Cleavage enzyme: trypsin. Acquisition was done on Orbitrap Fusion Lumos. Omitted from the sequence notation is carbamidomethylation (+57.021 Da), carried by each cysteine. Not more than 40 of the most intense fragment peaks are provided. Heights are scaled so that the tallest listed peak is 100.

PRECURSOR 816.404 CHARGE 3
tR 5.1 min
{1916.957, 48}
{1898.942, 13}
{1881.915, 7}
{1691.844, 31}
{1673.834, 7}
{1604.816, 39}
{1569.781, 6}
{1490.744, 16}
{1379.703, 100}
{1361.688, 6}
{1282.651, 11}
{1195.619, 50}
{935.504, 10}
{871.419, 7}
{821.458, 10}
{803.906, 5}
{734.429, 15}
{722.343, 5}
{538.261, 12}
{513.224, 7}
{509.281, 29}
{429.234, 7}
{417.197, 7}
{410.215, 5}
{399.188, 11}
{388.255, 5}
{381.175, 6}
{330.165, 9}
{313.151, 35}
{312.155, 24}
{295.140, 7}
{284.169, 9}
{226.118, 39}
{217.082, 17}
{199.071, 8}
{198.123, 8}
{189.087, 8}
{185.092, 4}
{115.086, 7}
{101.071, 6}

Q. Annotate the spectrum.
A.
| m/z | ion |
|---|---|
| 1379.703 | y12 |
| 1195.619 | y10 |
| 1916.957 | y17 |
| 226.118 | internal PQ |
| 1604.816 | y14 |
| 313.151 | internal PQS |
| 1691.844 | y15 |
| 509.281 | y4 |
| 312.155 | b3-H2O |
| 217.082 | b2 |
| 1490.744 | y13-NH3 |
| 734.429 | y6 |
| 1898.942 | y17-H2O |
| 538.261 | internal PQSPQ |
| 1282.651 | y11 |
| 399.188 | b4-H2O |
| 821.458 | y7 |
| 935.504 | y8 |
| 284.169 | y2 |
| 330.165 | b3 |
| 189.087 | a2 |
| 199.071 | b2-H2O |
| 198.123 | internal PQ-CO |
| 295.140 | internal PQS-H2O |
| 417.197 | b4 |
| 1673.834 | y15-H2O |
| 513.224 | b5-H2O |
| 1361.688 | y12-H2O |
| 101.071 | immonium Q |
| 185.092 | internal SP |

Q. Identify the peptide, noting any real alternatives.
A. DTLSNPQSPQPSPYNSPKPQHK
Reliability: confident